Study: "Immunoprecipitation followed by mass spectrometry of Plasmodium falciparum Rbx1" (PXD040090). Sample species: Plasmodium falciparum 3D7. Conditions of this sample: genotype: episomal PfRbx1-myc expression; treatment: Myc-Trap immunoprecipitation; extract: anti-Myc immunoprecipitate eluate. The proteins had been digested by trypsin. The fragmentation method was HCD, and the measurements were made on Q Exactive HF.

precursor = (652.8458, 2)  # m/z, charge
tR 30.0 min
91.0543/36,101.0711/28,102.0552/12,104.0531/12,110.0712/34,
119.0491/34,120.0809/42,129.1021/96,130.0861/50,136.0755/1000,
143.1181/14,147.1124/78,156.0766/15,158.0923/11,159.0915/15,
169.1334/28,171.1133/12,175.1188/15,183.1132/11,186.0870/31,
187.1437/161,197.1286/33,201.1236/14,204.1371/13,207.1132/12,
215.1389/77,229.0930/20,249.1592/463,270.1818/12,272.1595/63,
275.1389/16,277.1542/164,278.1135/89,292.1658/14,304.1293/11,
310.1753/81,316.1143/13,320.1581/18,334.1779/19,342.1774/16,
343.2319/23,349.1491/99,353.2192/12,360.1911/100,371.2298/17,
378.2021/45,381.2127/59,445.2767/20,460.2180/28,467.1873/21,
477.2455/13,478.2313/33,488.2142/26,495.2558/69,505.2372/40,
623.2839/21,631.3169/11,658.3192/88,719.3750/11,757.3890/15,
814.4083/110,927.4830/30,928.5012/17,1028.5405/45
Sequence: YLTLGVYNAYK (near certain, 99%)
Modified residues: none
Molecular formula: C63H93N13O17
Monoisotopic mass: 1303.6812 Da
Mass error: -3.2 ppm
Share of listed intensity explained: 82%
Bond coverage: 9 of 10
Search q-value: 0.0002
Protein match: Fumarate hydratase (PF3D7_0927300, Q8I2N6)
Measured neutral mass: 1303.677 Da
Residues whose order the peaks leave open: Y1-L2
What each peak is:
y(1) 147.1124
y(2) 310.1753
y(3) 381.2127
y(4) 495.2558
y(5) 658.3192
y(6) 757.3890
y(7) 814.4083
y(9) 1028.5405
b(2) 277.1542
b(3) 378.2021
y(1)-18 129.1021
y(1)-17 130.0861
y(2)-18 292.1658
y(4)-18 477.2455
y(4)-17 478.2313
b(3)-18 360.1911
a(2) 249.1592
internal LG-28 143.1181
internal NA-28 158.0923
internal LG 171.1133
internal NA 186.0870
internal LT-28 187.1437
internal LT-18 197.1286
internal LT 215.1389
internal LGV 270.1818
internal TLG 272.1595
internal YN 278.1135
internal GVY 320.1581
internal YNA 349.1491
internal TLGV 371.2298
Imm-Y 136.0755